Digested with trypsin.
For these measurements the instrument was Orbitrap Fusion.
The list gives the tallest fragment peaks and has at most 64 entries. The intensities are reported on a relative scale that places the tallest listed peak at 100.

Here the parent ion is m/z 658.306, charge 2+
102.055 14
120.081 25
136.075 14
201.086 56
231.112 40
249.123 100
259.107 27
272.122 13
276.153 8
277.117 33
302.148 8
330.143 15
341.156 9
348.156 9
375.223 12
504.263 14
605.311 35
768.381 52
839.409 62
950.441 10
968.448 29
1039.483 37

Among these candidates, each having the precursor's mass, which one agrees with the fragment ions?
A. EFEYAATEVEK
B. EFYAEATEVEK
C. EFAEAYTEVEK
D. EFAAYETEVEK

Option C: EFAEAYTEVEK.

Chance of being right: 0.99
Ions assigned:
249.12 → a2
839.41 → y7
201.09 → int AE
768.38 → y6
1039.48 → y9
605.31 → y5
277.12 → b2
968.45 → y8
259.11 → b2-H2O
120.08 → immonium F
330.14 → b3-H2O
136.08 → immonium Y
504.26 → y4
102.06 → a1
272.12 → int AEA
375.22 → y3
950.44 → y8-H2O
348.16 → b3
276.15 → y2